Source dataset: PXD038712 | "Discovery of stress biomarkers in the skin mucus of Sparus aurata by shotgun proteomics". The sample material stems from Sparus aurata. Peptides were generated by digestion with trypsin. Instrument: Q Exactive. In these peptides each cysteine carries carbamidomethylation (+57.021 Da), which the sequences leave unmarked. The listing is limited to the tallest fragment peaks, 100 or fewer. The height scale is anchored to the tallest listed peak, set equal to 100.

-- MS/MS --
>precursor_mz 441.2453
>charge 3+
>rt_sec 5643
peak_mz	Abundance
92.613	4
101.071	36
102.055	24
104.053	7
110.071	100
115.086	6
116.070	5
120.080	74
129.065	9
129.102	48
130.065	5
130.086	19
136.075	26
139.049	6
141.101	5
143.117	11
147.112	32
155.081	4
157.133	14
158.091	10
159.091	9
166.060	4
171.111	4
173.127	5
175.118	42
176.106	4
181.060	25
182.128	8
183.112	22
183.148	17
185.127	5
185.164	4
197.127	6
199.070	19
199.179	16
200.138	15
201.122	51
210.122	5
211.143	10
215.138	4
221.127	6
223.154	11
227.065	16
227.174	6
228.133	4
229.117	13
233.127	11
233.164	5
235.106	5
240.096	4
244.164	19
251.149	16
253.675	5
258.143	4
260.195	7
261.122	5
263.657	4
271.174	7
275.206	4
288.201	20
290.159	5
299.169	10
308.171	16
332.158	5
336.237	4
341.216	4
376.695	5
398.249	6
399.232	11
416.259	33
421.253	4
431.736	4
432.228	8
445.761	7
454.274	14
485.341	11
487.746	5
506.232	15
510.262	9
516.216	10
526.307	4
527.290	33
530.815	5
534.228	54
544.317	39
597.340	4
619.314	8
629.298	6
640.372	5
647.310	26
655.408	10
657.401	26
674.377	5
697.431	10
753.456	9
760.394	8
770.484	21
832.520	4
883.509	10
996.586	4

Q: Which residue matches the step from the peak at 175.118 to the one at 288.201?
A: The interval measures 113.083 and matches leucine or isoleucine (L/I), residue mass 113.084.

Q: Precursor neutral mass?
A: First m/z − 1.00728, then × 3: 1320.714 Da.

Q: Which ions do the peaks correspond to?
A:
m/z 110.071: immonium H
m/z 534.228: b5-H2O+
m/z 175.118: y1+
m/z 544.317: y4+
m/z 101.071: immonium Q
m/z 527.290: y4-NH3+
m/z 416.259: y3+
m/z 657.401: y5+
m/z 647.310: b6-H2O+
m/z 102.055: a1+
m/z 770.484: y6+
m/z 288.201: y2+
m/z 308.171: internal GLH
m/z 227.065: b2-H2O+
m/z 454.274: y7++
m/z 399.232: y3-NH3+
m/z 158.091: y1-NH3+
m/z 753.456: y6-NH3+
m/z 760.394: b7-H2O+
m/z 271.174: y2-NH3+
m/z 445.761: y7-NH3++
m/z 398.249: y3-H2O+
m/z 530.815: y9-NH3++
m/z 640.372: y5-NH3+
m/z 526.307: y4-H2O+
m/z 421.253: internal GLHL

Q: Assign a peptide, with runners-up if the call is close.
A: EDGLHLIQQIR
Conf.: 0.99

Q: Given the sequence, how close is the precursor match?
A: Calc. m/z 441.2456, error -0.7 ppm.

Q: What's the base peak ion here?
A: m/z 110.071 is labelled immonium H, which refers to the immonium ion of histidine.

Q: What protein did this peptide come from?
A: Ring finger protein 31 (RNF31, A0A671YEL0), residues 504 to 514.